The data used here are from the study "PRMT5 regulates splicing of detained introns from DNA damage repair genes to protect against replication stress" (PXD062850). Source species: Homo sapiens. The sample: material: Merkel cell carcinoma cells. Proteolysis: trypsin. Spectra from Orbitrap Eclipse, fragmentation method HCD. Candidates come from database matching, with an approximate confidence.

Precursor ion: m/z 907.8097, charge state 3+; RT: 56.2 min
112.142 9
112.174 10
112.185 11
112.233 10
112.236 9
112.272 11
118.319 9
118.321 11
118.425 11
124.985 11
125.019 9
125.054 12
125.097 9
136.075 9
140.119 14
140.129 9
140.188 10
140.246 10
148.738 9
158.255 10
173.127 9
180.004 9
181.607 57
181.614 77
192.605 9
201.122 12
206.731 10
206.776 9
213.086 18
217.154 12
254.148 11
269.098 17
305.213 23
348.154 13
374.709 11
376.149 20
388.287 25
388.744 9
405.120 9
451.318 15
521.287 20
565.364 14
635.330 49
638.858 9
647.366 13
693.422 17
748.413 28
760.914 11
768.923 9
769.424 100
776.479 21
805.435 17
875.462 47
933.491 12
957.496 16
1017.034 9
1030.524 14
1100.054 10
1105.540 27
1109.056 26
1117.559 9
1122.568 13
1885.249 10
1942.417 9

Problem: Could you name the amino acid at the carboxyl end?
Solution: Valine, i.e. V.

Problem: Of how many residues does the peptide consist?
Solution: The peptide is 20 residues long.

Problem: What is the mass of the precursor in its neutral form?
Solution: The expression (m/z − 1.00728) × 3 evaluates to 2720.407 Da.

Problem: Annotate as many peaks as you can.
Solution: 136.075: imm. Y, 217.154: y(2), 305.213: whole tag, 376.149: int(PDY), 521.287: b(2), 635.330: b(3), 748.413: b(4), 760.914: b(9)-NH3(2+), 769.424: b(9)(2+), 805.435: b(5), 875.462: b(11)(2+), 933.491: b(6), 1030.524: b(13)(2+), 1105.540: b(8), 1109.056: b(15)-NH3(2+), 1117.559: b(15)(2+)

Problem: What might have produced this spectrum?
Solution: [TMTpro]-SENLGQGDK[TMTpro]PDYFSSVATVV
Certainty: confident, 99%
Next best: none

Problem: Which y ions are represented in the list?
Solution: y2.